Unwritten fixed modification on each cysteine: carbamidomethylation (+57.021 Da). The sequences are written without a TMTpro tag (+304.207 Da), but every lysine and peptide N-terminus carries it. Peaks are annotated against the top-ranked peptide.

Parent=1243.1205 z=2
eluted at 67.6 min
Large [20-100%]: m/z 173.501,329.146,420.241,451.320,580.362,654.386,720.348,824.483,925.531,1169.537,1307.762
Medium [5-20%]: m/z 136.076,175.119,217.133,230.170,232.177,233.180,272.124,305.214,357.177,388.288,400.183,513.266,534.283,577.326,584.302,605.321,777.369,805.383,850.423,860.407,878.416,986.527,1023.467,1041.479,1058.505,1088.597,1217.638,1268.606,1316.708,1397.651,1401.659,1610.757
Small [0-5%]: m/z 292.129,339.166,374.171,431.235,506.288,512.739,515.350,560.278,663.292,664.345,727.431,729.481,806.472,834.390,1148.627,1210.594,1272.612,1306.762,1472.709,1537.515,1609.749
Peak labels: y1+ +K = 451.320; y2+ +E = 580.362; y3+ +F = 727.431; y4+ +P = 824.483; y5+ +T = 925.531; y6+ +Y = 1088.597; y7+ +E = 1217.638; y8+ +V = 1316.708; b1+ +D = 420.241; b2+ +N = 534.283; b3+ +A = 605.321; b4+ +D = 720.348; b5+ +G = 777.369; b6+ +T = 878.416; b7+ +Y = 1041.479; b8+ +Q = 1169.537; b9+ +V = 1268.606; b10+ +E = 1397.651; y4-H2O+ = 806.472; b6-H2O+ = 860.407; b7-H2O+ = 1023.467; a2+ = 506.288; a3+ = 577.326; a6+ = 850.423; YQ internal = 292.129; QVE-H2O internal = 339.166; QVE internal = 357.177; PFE internal = 374.171; immonium Y = 136.076; tag ion = 305.214
Likeliest peptide: DNADGTYQVEYTPFEK - confident
PTMs: only the fixed ones; Chemical formula: C99[13C]14H167N21[15N]4O37; Precursor error: -1.7 ppm; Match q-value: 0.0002; Source protein: Filamin B (Flnb, A0A0G2JXT8); Protein positions: 1284-1299; Species: Rattus norvegicus; Neutral mass: 2484.226 Da; Residues whose order the peaks leave open: none

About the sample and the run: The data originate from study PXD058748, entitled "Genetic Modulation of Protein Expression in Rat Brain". The material is from Rattus norvegicus. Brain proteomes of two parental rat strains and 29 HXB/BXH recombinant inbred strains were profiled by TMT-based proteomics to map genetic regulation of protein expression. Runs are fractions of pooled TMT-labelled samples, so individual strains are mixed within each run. Sample conditions: material: whole brain. Peptides were produced with trypsin as the protease. For these measurements the instrument was Orbitrap Fusion and fragmentation was done by HCD.